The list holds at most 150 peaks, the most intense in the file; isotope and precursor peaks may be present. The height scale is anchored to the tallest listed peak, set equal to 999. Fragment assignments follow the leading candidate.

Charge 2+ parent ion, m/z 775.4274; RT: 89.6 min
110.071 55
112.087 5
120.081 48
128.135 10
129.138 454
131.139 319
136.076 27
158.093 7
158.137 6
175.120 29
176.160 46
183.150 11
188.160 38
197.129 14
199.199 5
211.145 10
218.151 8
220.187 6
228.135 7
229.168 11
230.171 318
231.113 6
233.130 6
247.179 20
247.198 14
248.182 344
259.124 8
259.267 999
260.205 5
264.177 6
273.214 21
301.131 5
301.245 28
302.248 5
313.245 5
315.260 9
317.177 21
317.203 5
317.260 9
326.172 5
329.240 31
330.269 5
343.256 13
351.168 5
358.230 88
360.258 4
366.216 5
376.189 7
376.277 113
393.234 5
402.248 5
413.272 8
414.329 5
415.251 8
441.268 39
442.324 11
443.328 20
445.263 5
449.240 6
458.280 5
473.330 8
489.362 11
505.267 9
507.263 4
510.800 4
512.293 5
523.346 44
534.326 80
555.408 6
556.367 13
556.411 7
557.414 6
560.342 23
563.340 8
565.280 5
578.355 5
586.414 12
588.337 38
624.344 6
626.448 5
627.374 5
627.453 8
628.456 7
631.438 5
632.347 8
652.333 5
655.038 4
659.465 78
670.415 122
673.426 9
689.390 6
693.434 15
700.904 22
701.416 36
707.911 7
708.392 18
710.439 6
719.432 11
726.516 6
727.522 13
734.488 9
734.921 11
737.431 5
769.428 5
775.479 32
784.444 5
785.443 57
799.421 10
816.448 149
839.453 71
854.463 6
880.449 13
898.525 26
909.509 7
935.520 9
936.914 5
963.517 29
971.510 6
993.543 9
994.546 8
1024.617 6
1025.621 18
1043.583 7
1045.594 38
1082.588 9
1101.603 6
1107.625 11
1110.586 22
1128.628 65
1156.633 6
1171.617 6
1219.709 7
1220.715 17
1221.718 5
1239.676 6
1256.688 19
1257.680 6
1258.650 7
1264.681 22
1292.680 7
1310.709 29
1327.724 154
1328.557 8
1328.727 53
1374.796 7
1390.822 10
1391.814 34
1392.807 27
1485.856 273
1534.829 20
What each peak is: 376.277 [y1 +K[TMT6plex]]; 523.346 [y2 +F]; 670.415 [y3 +F]; 785.443 [y4 +D]; 898.525 [y5 +L]; 1045.594 [y6 +F]; 358.230 [b1 +[TMT6plex]-Q]; 505.267 [b2 +M[Oxidation]]; 652.333 [b3 +F]; 880.449 [b5 +LD]; 1128.628 [y7-CH4SO]; 441.268 [b2-CH4SO]; 588.337 [b3-CH4SO]; 701.416 [b4-CH4SO]; 816.448 [b5-CH4SO]; 963.517 [b6-CH4SO]; 1110.586 [b7-CH4SO]; 624.344 [a3]; 120.081 [immonium F]; 230.171 [tag ion]; 128.135 [reporter]; 129.138 [reporter]; 131.139 [reporter]
Top candidate: [TMT6plex]-QM[Oxidation]FLDFFK[TMT6plex]
Reliability: 0.90
Modified residues: a TMT 6/10/11-plex tag on the N-terminus, oxidation on M2 and a TMT 6/10/11-plex tag on K8
Molecular formula: C69[13C]8H114N12[15N]2O17S
Error: -0.9 ppm
Intensity explained: 38%
Backbone bonds with an ion: 7 of 7
From protein: Alanine--tRNA ligase (alaS, O34526)
Protein positions: 11-18
Protein's organism: Bacillus subtilis
Residues the ladder does not order: none

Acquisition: The sample was sourced from Bacillus subtilis PY79. The proteins had been digested by trypsin. Recorded on Orbitrap Fusion.